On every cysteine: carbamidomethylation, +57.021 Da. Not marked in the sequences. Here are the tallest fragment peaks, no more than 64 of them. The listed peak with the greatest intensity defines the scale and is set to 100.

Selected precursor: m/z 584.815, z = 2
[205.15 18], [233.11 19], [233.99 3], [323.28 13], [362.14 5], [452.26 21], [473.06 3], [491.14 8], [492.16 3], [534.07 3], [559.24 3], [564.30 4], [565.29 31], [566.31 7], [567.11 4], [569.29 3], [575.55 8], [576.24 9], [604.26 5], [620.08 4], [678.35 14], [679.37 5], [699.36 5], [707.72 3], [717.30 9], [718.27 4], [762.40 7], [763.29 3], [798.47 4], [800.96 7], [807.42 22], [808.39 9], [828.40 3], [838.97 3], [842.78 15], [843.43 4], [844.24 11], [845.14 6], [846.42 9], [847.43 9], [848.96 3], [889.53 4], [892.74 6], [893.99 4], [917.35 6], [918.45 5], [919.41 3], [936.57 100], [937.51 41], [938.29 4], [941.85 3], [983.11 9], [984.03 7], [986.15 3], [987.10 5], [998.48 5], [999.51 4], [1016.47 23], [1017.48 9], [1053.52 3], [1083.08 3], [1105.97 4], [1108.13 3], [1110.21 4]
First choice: TMEEILEGLK[+6.0201]
Confidence: 99%
Modifications: a heavy SILAC label on K10
Cleavages seen: 7 of 9
From protein: Serine protease inhibitor A3K (Serpina3k, P07759)
Protein positions: 94-103
Taxon: Mus musculus
Precursor neutral mass: 1167.615 Da
Residues the ladder does not order: T1-M2, G8-L9
Peak identities:
[205.15 18] = a2+, [233.11 19] = b2+, [233.99 3] = n/a, [323.28 13] = y3+, [362.14 5] = b3+, [452.26 21] = y4+, [473.06 3] = b4-H2O+, [491.14 8] = b4+, [492.16 3] = b4+ isotope, [534.07 3] = n/a, [559.24 3] = n/a, [564.30 4] = n/a, [565.29 31] = y5+, [566.31 7] = y5+ isotope, [567.11 4] = n/a, [569.29 3] = n/a, [575.55 8] = n/a, [576.24 9] = n/a, [604.26 5] = b5+, [620.08 4] = n/a, [678.35 14] = y6+, [679.37 5] = y6+ isotope, [699.36 5] = b6-H2O+, [707.72 3] = n/a, [717.30 9] = b6+, [718.27 4] = b6+ isotope, [762.40 7] = n/a, [763.29 3] = n/a, [798.47 4] = n/a, [800.96 7] = n/a, [807.42 22] = y7+, [808.39 9] = y7+ isotope, [828.40 3] = b7-H2O+, [838.97 3] = n/a, [842.78 15] = n/a, [843.43 4] = n/a, [844.24 11] = n/a, [845.14 6] = n/a, [846.42 9] = b7+, [847.43 9] = n/a, [848.96 3] = n/a, [889.53 4] = n/a, [892.74 6] = n/a, [893.99 4] = n/a, [917.35 6] = n/a, [918.45 5] = n/a, [919.41 3] = n/a, [936.57 100] = y8+, [937.51 41] = y8+ isotope, [938.29 4] = n/a, [941.85 3] = n/a, [983.11 9] = n/a, [984.03 7] = n/a, [986.15 3] = n/a, [987.10 5] = n/a, [998.48 5] = b9-H2O+, [999.51 4] = b9-H2O+ isotope, [1016.47 23] = b9+, [1017.48 9] = b9+ isotope, [1053.52 3] = n/a, [1083.08 3] = n/a, [1105.97 4] = n/a, [1108.13 3] = n/a, [1110.21 4] = n/a

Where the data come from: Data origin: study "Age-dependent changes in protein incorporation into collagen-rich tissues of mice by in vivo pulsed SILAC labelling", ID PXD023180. Origin (species): Mus musculus. Sample details: treatment: pulsed SILAC heavy lysine diet. Proteolytic enzyme: trypsin. How were the ions fragmented? By CID. Fragment masses are of low resolution, good to about 0.5 m/z.